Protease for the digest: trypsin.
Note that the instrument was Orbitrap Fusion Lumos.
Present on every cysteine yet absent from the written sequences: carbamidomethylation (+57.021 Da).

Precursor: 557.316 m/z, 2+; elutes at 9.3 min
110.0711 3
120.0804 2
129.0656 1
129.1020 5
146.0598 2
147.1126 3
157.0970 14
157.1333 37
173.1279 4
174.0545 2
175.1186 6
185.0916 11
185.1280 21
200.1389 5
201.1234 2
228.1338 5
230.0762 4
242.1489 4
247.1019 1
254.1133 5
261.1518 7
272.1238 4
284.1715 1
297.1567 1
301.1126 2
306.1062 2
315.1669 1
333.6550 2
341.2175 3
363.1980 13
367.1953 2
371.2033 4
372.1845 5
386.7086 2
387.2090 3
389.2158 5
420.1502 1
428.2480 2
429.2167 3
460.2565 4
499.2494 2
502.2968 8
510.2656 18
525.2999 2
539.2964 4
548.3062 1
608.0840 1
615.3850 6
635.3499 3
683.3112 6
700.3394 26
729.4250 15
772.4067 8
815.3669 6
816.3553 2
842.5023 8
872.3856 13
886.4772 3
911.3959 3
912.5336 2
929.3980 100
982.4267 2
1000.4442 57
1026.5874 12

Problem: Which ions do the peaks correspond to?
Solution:
mz,ion
147.1126,y1
261.1518,y2
389.2158,y3
502.2968,y4
615.3850,y5
729.4250,y6
842.5023,y7
1026.5874,y9
185.0916,b2
272.1238,b3
499.2494,b5
129.1020,y1-H2O
371.2033,y3-H2O
372.1845,y3-NH3
254.1133,b3-H2O
367.1953,b4-H2O
157.0970,a2
548.3062,precursor-H2O++
297.1567,int. SLN-H2O
315.1669,int. SLN
341.2175,int. LNL
428.2480,int. SLNL
525.2999,int. PSLNL

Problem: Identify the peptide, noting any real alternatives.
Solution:
* SPSLNLLQNK	0.99